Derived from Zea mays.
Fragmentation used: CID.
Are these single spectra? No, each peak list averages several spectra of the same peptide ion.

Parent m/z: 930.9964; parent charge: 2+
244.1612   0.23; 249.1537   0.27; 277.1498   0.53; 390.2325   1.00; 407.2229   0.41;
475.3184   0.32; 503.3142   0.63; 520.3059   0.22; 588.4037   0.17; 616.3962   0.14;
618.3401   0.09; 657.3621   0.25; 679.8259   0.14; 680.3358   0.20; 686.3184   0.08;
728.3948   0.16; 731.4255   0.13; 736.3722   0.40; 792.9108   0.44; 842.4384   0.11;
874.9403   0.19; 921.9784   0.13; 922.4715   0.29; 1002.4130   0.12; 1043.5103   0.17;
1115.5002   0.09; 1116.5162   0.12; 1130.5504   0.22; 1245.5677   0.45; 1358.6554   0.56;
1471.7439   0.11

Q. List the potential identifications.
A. LYLILDSNSNAHLYPK (confidence 99%)

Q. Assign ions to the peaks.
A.
- 244.16: y_2
- 407.22: y_3
- 520.31: y_4
- 657.36: y_5
- 728.39: y_6
- 842.44: y_7
- 1043.51: y_9
- 1130.55: y_10
- 1245.57: y_11
- 1358.66: y_12
- 679.83: y_12++
- 1471.74: y_13
- 736.37: y_13++
- 792.91: y_14++
- 277.15: b_2
- 390.23: b_3
- 503.31: b_4
- 616.40: b_5
- 731.43: b_6
- 249.15: a_2
- 475.32: a_4
- 588.40: a_5
- 921.98: p-H2O++
- 922.47: p-NH3++
- 680.34: y_12++ 13C

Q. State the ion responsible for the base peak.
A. The ion b_3 gives the peak at m/z 390.2325; it corresponds to the first 3 residues (LYL), charge 1+.